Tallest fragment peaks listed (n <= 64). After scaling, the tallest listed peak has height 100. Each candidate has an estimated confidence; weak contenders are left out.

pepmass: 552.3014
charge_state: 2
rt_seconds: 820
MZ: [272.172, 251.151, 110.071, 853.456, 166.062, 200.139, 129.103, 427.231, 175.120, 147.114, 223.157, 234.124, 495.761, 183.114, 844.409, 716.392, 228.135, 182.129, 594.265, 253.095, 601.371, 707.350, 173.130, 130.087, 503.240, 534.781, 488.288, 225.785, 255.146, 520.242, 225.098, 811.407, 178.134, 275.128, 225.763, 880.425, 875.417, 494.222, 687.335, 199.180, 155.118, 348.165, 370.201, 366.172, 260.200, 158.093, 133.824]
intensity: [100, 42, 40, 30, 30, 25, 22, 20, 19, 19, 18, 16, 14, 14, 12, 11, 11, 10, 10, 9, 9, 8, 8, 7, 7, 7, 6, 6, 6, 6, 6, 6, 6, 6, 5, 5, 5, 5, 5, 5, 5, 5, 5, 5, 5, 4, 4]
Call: LHHDINNLK
Certainty: 0.75
Other contenders: IHHDINNLK [0.20]
I/L variants: identical fragment masses.
Neutral mass: 1102.588 Da
Annotated peaks under the best match: y1 147.114 | y2 260.200 | y4 488.288 | y5 601.371 | y6 716.392 | y7 853.456 | y7^2 427.231 | y8^2 495.761 | b2 251.151 | b4 503.240 | b7 844.409 | y1-H2O 129.103 | y1-NH3 130.087 | b3-H2O 370.201 | a2 223.157 | H immonium 110.071

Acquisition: Protease for the digest: trypsin. Frag. method: HCD.